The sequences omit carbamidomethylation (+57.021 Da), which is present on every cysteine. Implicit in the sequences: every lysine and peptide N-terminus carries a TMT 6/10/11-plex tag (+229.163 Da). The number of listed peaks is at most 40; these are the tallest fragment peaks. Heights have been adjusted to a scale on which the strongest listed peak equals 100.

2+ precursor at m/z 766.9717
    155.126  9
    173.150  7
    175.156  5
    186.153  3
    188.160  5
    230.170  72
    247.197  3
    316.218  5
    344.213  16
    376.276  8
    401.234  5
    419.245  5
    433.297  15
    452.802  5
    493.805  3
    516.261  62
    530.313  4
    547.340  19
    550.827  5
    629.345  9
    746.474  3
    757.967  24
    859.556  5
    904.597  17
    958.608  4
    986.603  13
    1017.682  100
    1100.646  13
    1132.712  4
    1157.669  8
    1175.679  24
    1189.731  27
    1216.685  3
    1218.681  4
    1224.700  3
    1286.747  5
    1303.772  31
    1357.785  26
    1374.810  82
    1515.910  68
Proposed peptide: NGDIKNGK
Estimated confidence: 0.99
PTMs: only the fixed ones; Calculated mass: 1531.9291 Da; Bond coverage: 7 of 7; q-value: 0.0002; Residues whose order the peaks leave open: none
Peak assignments: 230.170 is intact tag, 316.218 is a1, 344.213 is b1, 376.276 is y1, 401.234 is b2, 433.297 is y2, 452.802 is y4++, 493.805 is b5++, 516.261 is b3, 530.313 is y3-NH3, 547.340 is y3, 550.827 is b6++, 629.345 is b4, 757.967 is parent-H2O++, 904.597 is y4, 958.608 is a5, 986.603 is b5, 1017.682 is y5, 1100.646 is b6, 1132.712 is y6, 1157.669 is b7, 1189.731 is y7

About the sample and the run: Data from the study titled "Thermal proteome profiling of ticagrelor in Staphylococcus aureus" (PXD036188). The biological source of the sample is Staphylococcus aureus. Two-dimensional thermal proteome profiling (temperature and ticagrelor concentration) was used to find proteins whose stability or abundance changes when Staphylococcus aureus lysate or live cells are exposed to the antiplatelet drug ticagrelor. This was part of a study of drug combinations in Gram-positive bacteria, where ticagrelor synergised with cationic antibiotics. Sample conditions: tmt mix: ticagrelor doses and temperatures (2D thermal proteome profiling). The peptides result from digestion with trypsin. Data were collected on Q Exactive.